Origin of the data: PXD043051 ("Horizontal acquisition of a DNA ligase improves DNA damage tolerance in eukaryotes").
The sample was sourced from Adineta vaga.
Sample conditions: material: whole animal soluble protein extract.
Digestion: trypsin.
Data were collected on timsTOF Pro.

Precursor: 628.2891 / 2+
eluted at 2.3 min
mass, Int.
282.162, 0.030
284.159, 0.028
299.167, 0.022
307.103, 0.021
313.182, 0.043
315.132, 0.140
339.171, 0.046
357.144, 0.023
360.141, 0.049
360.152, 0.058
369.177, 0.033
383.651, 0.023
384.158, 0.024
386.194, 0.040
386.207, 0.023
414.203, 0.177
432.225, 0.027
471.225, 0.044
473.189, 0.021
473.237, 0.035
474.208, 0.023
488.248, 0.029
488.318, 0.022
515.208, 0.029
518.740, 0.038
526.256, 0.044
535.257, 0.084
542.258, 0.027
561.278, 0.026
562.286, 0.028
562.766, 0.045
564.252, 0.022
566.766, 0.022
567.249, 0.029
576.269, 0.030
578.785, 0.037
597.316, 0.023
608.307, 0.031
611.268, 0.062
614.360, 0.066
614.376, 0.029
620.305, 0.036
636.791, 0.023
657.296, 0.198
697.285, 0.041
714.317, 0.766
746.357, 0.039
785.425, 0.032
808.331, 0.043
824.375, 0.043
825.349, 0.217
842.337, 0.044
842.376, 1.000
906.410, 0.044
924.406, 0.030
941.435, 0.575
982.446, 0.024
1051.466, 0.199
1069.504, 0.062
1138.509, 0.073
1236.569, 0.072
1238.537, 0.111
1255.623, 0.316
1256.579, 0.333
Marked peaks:
mz,ion
657.296,y5
714.317,y6
842.376,y7
471.225,y8^2+
1069.504,y9
535.257,y9^2+
315.132,b3
414.203,b4
542.258,b5
697.285,y6-NH3
825.349,y7-NH3
386.207,a4
Candidate sequences:
  DAQVQGSEEHR	99%
PTMs: none; Chemical formula: C49H78N18O21; Bond coverage: 5 of 10; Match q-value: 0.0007; From protein: Uncharacterized protein (EDS130_LOCUS19577, A0A814UFH8); Residues: 116-126; Measured neutral mass: 1254.564 Da; Stretches of unproven order: D1-A2, S7-R11